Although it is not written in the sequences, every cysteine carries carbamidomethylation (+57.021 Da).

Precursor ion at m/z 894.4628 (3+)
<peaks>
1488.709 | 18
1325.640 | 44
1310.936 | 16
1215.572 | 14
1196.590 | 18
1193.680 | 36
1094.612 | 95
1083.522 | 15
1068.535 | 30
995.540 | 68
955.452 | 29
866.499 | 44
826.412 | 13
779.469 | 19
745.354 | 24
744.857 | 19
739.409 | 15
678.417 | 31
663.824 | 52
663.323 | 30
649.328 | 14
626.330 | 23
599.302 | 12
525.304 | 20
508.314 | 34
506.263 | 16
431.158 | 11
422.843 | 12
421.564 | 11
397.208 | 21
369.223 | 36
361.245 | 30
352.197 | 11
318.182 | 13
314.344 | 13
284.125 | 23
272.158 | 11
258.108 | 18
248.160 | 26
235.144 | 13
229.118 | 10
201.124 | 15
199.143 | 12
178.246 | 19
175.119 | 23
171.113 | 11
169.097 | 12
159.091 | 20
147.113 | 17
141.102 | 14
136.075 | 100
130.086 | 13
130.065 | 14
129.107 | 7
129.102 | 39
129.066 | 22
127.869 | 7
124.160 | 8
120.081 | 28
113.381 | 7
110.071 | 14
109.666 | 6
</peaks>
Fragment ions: 120.081: F immonium | 129.066: int(GA) | 129.102: y1-H2O | 130.086: y1-NH3 | 136.075: Y immonium | 141.102: a2 | 147.113: y1 | 159.091: W immonium | 169.097: b2 | 171.113: int(IG) | 199.143: int(VV) | 201.124: int(DL-CO) | 229.118: int(DL) | 248.160: y2 | 258.108: int(GAE) | 272.158: int(TGL) | 284.125: b3 | 318.182: int(GLF) | 361.245: y3 | 397.208: b4 | 431.158: int(WDE) | 508.314: y4 | 525.304: b5 | 663.323: b12^2 | 678.417: y6 | 744.857: b13^2 | 745.354: b13^2+i | 779.469: y7 | 826.412: b7 | 866.499: y8 | 955.452: b8 | 995.540: y9 | 1068.535: b9 | 1094.612: y10 | 1193.680: y11 | 1196.590: b11 | 1325.640: b12 | 1488.709: b13
Match: PADLKWDEIGAEYVVESTGLFLTK
Assignment confidence: 0.99
Other contenders: none in contention
Modifications: none
Chemical formula: C124H189N27O39
Monoisotopic mass: 2680.3636 Da
Precursor error: +1.1 ppm
Intensity explained: 73%
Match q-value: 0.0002
Cleavage: one end was not made by the enzyme

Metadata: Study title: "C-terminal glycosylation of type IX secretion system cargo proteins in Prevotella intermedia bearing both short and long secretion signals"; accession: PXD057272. Sample source (organism): Prevotella intermedia ATCC 25611 = DSM 20706. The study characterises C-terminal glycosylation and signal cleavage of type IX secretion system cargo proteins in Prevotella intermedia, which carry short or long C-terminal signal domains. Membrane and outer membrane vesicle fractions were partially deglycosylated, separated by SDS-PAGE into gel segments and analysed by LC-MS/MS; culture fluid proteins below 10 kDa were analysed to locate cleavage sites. Recorded for this sample: strain: ATCC 25611; medium: brain-heart infusion and tryptic soy broth with hemin, vitamin K and cysteine; time: 24 h growth. The protease used was trypsin. The peptides were measured on Orbitrap Fusion Lumos.